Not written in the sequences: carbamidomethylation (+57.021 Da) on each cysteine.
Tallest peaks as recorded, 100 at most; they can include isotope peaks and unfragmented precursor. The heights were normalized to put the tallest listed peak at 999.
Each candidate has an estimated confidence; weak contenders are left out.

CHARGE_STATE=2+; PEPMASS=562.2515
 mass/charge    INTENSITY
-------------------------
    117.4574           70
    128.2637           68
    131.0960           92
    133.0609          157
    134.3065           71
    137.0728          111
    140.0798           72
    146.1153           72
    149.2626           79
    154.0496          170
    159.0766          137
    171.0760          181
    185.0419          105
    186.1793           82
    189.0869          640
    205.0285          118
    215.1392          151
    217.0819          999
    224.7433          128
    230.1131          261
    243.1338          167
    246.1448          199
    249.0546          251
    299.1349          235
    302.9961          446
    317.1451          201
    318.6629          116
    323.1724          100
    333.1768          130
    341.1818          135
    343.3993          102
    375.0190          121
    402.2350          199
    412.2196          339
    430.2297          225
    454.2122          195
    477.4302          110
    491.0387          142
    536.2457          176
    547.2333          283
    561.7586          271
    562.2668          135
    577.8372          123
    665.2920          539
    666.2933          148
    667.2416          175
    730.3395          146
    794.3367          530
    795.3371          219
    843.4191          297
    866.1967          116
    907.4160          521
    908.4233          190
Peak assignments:
189.0869 → a(2)
217.0819 → b(2)
454.2122 → y(7)++
536.2457 → y(4)
665.2920 → y(5)
666.2933 → y(5) isotope
730.3395 → y(6)-CH4SO
794.3367 → y(6)
795.3371 → y(6) isotope
843.4191 → y(7)-CH4SO
907.4160 → y(7)
908.4233 → y(7) isotope
Likeliest peptide: SELEENQM[Oxidation]K
Confidence: 99%
PTMs: oxidation on M8; Molecular formula: C44H74N12O20S; Monoisotopic mass: 1122.4863 Da; Share of listed intensity explained: 42%; Bond coverage: 4 of 8; Organism: Arabidopsis thaliana; Measured neutral mass: 1122.488 Da; Stretches of unproven order: S1-E2, N6-K9

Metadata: Taxon: Arabidopsis thaliana. Sample details: material: aerial parts; treatment: wind 4 m/s for 5 min; genotype: MKK1-TurboID transgenic. These spectra were measured on Orbitrap Fusion Lumos.